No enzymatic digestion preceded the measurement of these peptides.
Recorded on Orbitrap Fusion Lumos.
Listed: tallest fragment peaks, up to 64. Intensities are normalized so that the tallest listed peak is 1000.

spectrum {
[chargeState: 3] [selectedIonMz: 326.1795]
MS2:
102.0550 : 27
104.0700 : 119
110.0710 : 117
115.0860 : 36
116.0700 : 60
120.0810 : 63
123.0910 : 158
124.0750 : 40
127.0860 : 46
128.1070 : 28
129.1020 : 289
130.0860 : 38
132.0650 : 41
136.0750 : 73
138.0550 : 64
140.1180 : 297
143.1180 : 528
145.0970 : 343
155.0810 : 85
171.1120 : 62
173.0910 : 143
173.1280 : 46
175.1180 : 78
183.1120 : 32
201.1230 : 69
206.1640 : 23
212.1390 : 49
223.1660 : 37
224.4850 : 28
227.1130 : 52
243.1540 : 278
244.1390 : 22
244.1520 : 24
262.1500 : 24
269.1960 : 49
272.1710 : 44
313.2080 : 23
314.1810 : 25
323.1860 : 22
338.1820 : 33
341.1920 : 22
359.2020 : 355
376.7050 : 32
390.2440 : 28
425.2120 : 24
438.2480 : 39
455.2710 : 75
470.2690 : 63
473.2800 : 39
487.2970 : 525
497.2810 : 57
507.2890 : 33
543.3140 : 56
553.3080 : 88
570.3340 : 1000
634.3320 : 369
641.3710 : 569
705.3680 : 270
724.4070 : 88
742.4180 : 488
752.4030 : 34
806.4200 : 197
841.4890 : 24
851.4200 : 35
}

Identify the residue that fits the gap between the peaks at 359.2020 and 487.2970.
The gap comes to 128.0950. The residue that fits is lysine (K), residue mass 128.0950.

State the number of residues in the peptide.
Length: 9 residues.

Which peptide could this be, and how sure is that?
AVTAM(ox)KSRP
Estimated probability: 99%

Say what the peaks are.
116.0700 y1; 143.1180 a2; 171.1120 b2; 244.1520 y4^2+; 272.1710 y2; 341.1920 y3-18; 359.2020 y3; 470.2690 y4-17; 487.2970 y4; 570.3340 y5-64; 634.3320 y5; 641.3710 y6-64; 742.4180 y7-64; 806.4200 y7; 841.4890 y8-64

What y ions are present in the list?
y1, y2, y3, y4, y5 and y7.